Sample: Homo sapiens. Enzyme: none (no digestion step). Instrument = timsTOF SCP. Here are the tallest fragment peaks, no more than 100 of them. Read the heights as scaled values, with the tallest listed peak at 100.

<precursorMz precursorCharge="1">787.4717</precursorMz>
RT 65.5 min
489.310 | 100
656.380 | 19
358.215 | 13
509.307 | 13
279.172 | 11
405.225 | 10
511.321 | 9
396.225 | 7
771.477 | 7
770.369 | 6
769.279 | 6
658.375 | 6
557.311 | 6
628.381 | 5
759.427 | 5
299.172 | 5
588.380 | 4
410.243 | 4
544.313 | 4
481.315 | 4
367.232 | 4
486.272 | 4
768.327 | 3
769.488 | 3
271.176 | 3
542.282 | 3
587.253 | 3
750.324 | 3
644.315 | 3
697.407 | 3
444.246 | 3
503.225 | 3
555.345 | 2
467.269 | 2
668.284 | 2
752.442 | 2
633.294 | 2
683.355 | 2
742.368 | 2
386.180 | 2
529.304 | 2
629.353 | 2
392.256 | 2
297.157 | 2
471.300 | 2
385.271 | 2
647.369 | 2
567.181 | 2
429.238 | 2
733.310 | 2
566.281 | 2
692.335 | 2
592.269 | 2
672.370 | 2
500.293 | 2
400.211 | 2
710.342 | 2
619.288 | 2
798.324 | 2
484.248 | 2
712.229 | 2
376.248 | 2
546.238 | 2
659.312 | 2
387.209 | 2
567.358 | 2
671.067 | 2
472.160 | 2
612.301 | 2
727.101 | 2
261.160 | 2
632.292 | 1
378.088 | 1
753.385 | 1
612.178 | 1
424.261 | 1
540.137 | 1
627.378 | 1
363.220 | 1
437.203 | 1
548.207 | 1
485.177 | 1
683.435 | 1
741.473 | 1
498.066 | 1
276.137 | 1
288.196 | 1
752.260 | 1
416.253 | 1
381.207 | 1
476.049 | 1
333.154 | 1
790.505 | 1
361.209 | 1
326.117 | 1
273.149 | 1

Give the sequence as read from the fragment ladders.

Charge 1+ and m/z 787.4717 put the neutral mass of the precursor at 786.464 Da.

y series, C-terminal residue first, counted from water plus a proton (19.018):
y2 279.172: +260.154 = a gap (could be F + L/I, in either order)
y3 392.256: +113.084 = L/I
y4 489.310: +97.054 = P
y5 588.380: +99.070 = V
The gap from the last y ion to the whole peptide (MH+) is 199.09, which corresponds to a gap (could be A + Q, in either order)

From a start of one proton (1.007), the b ions read from the N-terminal end:
b(n) 299.172: +298.165 = residues not identified by this step
b(n) 396.225: +97.053 = P
b(n) 509.307: +113.082 = L/I
b(n) 656.380: +147.073 = F
MH+ less water exceeds the last b ion by 113.08, corresponding to L/I

From these steps alone: [199.09 Da]VPLFL. Mass does not tell L from I, so L stands for either.

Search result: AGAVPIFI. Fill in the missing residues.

AGA accounts for the 199.09 gap (calc. 199.096).
Peptide mass: 786.464 Da (calculated).

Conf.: secure, 98%
What each peak is: y2-H2O = 261.160; a4 = 271.176; y2 = 279.172; b4 = 299.172; internal-PIF = 358.215; y3 = 392.256; b5 = 396.225; y4-H2O = 471.300; a6 = 481.315; y4 = 489.310; b6 = 509.307; y5 = 588.380; a7 = 628.381; b7 = 656.380